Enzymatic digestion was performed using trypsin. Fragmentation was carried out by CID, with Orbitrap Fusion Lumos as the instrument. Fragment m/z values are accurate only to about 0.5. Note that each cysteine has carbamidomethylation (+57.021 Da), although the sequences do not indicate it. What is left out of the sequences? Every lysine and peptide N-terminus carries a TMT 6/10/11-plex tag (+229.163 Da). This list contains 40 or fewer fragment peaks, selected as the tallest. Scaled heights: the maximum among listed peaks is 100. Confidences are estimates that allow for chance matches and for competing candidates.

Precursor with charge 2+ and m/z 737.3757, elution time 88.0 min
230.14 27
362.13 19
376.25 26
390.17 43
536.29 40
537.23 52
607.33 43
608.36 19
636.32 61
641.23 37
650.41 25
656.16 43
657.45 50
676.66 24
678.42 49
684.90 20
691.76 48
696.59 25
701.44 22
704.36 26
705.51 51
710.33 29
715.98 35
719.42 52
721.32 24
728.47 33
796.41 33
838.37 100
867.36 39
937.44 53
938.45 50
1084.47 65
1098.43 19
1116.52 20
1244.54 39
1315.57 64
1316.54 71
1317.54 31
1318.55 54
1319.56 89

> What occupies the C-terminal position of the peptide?
K (lysine).

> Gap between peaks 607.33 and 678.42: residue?
gap=71.09; residue=alanine (A); residue mass=71.04

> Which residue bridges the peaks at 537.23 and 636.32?
Here the gap is 99.09, a match for valine (V) with its residue mass of 99.07.

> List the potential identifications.
1. CFVCAACK | 99%

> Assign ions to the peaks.
376.25 [y1], 536.29 [y2], 607.33 [y3], 678.42 [y4], 838.37 [y5], 937.44 [y6], 1084.47 [y7], 390.17 [b1], 537.23 [b2], 636.32 [b3], 796.41 [b4], 867.36 [b5], 1098.43 [b7], 362.13 [a1], 728.47 [precursor-H2O++]

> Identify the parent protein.
LIM domain-binding protein 3 (Ldb3, Q9JKS4), residues 629 to 636.

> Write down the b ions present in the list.
b1, b2, b3, b4, b5 and b7.